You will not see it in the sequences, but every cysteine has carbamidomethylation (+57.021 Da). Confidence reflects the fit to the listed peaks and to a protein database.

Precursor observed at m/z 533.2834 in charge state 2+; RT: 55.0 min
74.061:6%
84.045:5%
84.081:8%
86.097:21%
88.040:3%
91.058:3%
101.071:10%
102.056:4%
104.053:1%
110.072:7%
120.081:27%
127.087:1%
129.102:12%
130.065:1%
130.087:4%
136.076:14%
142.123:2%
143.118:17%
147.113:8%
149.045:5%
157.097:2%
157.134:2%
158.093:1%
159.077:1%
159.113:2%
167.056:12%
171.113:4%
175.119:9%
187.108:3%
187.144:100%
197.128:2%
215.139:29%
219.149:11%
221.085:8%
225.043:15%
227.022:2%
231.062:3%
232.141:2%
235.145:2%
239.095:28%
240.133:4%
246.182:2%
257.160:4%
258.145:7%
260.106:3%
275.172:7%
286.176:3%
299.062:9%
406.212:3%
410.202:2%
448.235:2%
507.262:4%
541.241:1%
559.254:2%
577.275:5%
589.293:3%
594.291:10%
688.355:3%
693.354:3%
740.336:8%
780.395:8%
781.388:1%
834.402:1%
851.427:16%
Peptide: TLASVSTMQK
Assignment confidence: 99%
PTMs: none | Calculated monoisotopic mass: 1064.5536 Da | Share of listed intensity explained: 55% | Bonds covered: 8 of 9 | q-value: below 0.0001 | Source protein: Large ribosomal subunit protein uL18c (LOC100778569, I1MHM0)
Interpreted peaks: y1 (147.113), y2 (275.172), y3 (406.212), y4 (507.262), y5 (594.291), y6 (693.354), y7 (780.395), y8 (851.427), b2 (215.139), b3 (286.176), y1-18 (129.102), y1-17 (130.087), y2-18 (257.160), y2-17 (258.145), y8-17 (834.402), b2-18 (197.128), a1 (74.061), a2 (187.144), AS internal (159.077), SV-28 internal (159.113), SV internal (187.108), MQ internal (260.106), imm. Q-17 (84.045), imm. K-17 (84.081), imm. L/I (86.097), imm. Q (101.071), imm. M (104.053)

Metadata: The sample analysed here came from Glycine max. Conditions of this sample: material: leaf; setting: growth chamber, vermiculite; time: 28 days after planting. For digestion, trypsin was used. Data acquired on Q Exactive HF.